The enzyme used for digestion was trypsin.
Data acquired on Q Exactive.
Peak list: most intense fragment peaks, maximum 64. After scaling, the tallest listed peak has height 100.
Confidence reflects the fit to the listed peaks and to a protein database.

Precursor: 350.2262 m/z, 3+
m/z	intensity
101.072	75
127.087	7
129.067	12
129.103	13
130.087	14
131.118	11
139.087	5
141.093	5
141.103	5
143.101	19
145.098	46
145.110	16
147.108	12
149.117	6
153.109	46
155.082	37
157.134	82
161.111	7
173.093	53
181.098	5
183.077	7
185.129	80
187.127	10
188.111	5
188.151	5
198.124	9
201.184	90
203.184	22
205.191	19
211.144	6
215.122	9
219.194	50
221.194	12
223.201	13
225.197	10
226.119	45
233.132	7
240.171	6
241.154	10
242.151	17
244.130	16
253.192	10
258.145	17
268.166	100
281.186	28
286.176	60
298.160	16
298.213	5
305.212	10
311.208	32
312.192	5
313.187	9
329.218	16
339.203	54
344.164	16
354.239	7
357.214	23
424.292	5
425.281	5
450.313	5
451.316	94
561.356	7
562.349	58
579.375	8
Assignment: LATALQK(itraq8) [98%]
Modifications: an iTRAQ 8-plex tag on K7
Elemental formula: C40[13C]7H85N12[15N]O13
Calculated mass: 1047.6595 Da
Error: -2.6 ppm
Explained intensity: 48%
Bond coverage: 5 of 6
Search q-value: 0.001
Order taken from the database: L1-A2
Peak assignments: Q immonium 101.072, a_2 157.134, b_2 185.129, int ATA-H2O 226.119, int ATA 244.130, b_3-H2O 268.166, b_3 286.176, whole tag 305.212, int ALQ 313.187, a_4 329.218, b_4-H2O 339.203, b_4 357.214, y_1 451.316, y_2-NH3 562.349, y_2 579.375